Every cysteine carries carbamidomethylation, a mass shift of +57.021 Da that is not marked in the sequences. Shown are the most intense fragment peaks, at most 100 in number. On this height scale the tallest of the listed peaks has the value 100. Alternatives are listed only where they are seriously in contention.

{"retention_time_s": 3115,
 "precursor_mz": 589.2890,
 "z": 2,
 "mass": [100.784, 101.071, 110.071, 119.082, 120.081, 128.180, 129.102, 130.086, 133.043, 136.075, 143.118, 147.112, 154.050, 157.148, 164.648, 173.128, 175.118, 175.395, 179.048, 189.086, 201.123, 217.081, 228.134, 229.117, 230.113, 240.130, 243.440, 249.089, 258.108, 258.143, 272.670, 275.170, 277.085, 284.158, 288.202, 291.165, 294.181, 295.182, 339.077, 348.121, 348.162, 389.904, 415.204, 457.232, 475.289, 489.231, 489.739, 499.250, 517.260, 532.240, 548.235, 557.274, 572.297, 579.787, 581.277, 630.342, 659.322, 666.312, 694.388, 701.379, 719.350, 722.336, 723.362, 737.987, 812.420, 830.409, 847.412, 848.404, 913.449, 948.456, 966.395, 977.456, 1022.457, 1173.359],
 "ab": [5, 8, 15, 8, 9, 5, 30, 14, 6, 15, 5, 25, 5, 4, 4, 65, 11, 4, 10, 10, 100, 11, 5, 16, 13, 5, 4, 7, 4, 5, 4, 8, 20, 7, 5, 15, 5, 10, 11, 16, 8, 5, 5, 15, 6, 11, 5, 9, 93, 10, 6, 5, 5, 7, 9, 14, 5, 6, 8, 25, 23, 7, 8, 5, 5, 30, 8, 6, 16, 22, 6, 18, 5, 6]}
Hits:
* SIM[Oxidation]EAIPEGSK (0.99)
Calculated mass: 1176.5696 Da | Mass error: -5.3 ppm | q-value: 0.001 | Neutral mass: 1176.563 Da | Termini: one end was not made by the enzyme | Order not fixed by the main ion series: S1-I2, M3-E4, P7-E8, G9-S10
Peak identities:
y1-H2O: 129.102
y1-NH3: 130.086
y1: 147.112
a2: 173.128
b2: 201.123
int. M[Oxidation]E-CO: 249.089
int. M[Oxidation]E: 277.085
b3-CH4SO: 284.158
y3: 291.165
int. M[Oxidation]EA: 348.121
y9-CH4SO^2: 457.232
y9^2: 489.231
y5-H2O: 499.250
y5: 517.260
b5: 548.235
y6: 630.342
y7: 701.379
y9: 977.456

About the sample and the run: Digested with trypsin. Dissociation method: HCD.